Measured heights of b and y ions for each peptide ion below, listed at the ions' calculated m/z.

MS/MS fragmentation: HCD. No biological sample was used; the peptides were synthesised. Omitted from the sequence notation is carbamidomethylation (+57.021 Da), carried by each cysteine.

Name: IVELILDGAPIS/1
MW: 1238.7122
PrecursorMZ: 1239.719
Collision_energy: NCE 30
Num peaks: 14
213.160 168 b_2
219.134 9 y_2
316.187 278 y_3
342.202 822 b_3
387.224 22 y_4
455.286 999 b_4
559.272 4 y_6
568.370 392 b_5
672.356 23 y_7
681.455 52 b_6
796.482 24 b_7
853.503 52 b_8
924.540 39 b_9
1021.593 4 b_10

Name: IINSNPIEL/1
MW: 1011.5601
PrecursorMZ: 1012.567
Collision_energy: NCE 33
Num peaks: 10
227.175 510 b_2
261.145 215 y_2
341.218 518 b_3
374.229 69 y_3
428.250 148 b_4
471.281 999 y_4
542.293 230 b_5
585.324 53 y_5
639.346 184 b_6
752.430 47 b_7

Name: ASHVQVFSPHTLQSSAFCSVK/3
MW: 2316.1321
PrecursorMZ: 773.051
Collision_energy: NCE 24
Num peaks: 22
147.113 273 y_1
296.135 731 b_3
395.204 550 b_4
523.262 281 b_5
545.775 273 b_10++
596.299 650 b_11++
622.331 288 b_6
652.841 999 b_12++
682.835 211 y_12++
716.870 482 b_13++
731.361 196 y_13++
774.877 351 y_14++
848.412 496 y_15++
856.431 274 b_8
885.413 412 y_8
897.946 309 y_16++
961.975 774 y_17++
1011.509 651 y_18++
1013.472 625 y_9
1126.556 258 y_10
1227.604 175 y_11
1304.675 646 b_12

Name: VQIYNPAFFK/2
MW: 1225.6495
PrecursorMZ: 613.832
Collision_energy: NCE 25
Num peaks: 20
147.113 22 y_1
228.134 999 b_2
294.181 58 y_2
341.218 174 b_3
362.195 2 y_6++
441.250 46 y_3
443.727 11 y_7++
500.269 14 y_8++
504.282 15 b_4
512.287 7 y_4
564.298 57 y_9++
609.340 203 y_5
618.325 13 b_5
723.382 133 y_6
786.414 5 b_7
886.446 448 y_7
933.483 9 b_8
999.530 808 y_8
1080.551 4 b_9
1127.588 17 y_9

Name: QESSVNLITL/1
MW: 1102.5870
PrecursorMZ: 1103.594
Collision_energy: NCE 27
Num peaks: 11
233.150 60 y_2
258.108 292 b_2
345.140 255 b_3
346.234 76 y_3
432.173 180 b_4
531.241 271 b_5
573.361 58 y_5
645.284 455 b_6
758.368 999 b_7
871.452 642 b_8
972.500 203 b_9

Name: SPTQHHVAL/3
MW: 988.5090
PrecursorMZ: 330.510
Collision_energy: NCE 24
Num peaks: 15
132.102 915 y_1
185.092 115 b_2
203.139 275 y_2
344.662 999 b_6++
394.196 792 b_7++
403.219 244 y_7++
414.198 29 b_4
429.714 712 b_8++
439.266 45 y_4
451.746 626 y_8++
551.257 180 b_5
576.325 68 y_5
688.316 657 b_6
704.384 30 y_6
805.432 72 y_7

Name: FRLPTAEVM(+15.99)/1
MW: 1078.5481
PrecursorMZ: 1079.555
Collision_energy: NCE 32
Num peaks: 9
166.053 86 y_1
304.177 309 b_2
417.261 219 b_3
615.361 51 b_5
663.302 233 y_6
686.398 77 b_6
776.386 92 y_7
815.441 999 b_7
914.509 688 b_8

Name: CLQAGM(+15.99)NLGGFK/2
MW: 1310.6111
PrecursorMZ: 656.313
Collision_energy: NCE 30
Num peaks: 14
147.113 235 y_1
274.122 682 b_2
294.181 37 y_2
351.203 55 y_3
402.181 572 b_3
408.224 333 y_4
473.218 114 b_4
519.755 57 y_10++
521.308 93 y_5
635.351 192 y_6
782.387 94 y_7
839.408 667 y_8
910.445 999 y_9
1038.504 642 y_10

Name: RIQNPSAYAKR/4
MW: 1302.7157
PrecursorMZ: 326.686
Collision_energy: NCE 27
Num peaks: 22
175.119 213 y_1
187.629 30 y_3++
199.629 50 b_3++
264.817 504 y_7+++
269.161 159 y_4++
270.192 826 b_2
303.214 162 y_2
304.679 114 y_5++
305.177 26 b_5++
348.195 328 y_6++
348.693 113 b_6++
374.251 324 y_3
396.722 999 y_7++
398.251 761 b_3
453.743 16 y_8++
512.294 295 b_4
537.314 375 y_4
608.352 354 y_5
609.347 116 b_5
695.383 716 y_6
696.379 259 b_6
792.436 68 y_7